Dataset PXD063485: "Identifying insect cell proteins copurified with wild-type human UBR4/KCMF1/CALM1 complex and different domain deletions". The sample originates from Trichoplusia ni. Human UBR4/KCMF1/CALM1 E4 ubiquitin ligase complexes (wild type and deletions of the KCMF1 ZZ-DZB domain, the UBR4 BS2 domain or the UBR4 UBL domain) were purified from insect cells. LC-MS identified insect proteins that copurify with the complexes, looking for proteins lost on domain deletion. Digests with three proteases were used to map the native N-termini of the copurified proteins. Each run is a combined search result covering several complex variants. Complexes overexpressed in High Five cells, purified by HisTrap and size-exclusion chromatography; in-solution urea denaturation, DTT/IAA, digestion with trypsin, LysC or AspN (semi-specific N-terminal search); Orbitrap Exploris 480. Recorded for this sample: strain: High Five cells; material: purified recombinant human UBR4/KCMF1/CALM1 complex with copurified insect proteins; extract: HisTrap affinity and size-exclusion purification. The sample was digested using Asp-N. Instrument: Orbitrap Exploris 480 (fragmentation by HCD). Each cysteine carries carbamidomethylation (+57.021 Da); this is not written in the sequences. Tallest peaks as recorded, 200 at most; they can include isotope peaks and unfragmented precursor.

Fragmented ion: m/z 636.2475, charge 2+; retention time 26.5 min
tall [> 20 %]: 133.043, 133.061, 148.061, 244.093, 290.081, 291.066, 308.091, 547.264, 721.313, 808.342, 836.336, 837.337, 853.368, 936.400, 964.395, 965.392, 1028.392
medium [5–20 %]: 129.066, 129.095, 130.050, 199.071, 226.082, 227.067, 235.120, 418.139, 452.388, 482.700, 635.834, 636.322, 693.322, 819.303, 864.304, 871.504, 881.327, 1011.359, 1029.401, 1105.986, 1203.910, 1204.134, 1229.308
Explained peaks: 148.06 = y1 +E; 308.09 = y2 +C; 881.33 = y6; 1028.39 = y7 +F; 244.09 = b2 +DQ; 547.26 = b4 +FR; 836.34 = b6 +CE; 964.40 = b7 +Q; 482.70 = b7^2; 130.05 = y1-18; 290.08 = y2-18; 418.14 = y3-18; 864.30 = y6-17; 1011.36 = y7-17; 226.08 = b2-18; 227.07 = b2-17; 819.30 = b6-17; 808.34 = a6; 936.40 = a7; 133.04 = C(cam) immonium; 837.34 = b6 13C; 965.39 = b7 13C; 1029.40 = y7 13C
Putative peptide: DQFRCEQCE
How sure: 90%
Other contenders: nothing close
Formula: C49H74N16O20S2 | Calculated monoisotopic mass: 1270.4707 Da | Matched intensity: 73% | Protein: RE1-silencing transcription factor-like isoform X4 (LOC113493546, A0A7E5VGK3) | Protein positions: 403-411 | Organism: Trichoplusia ni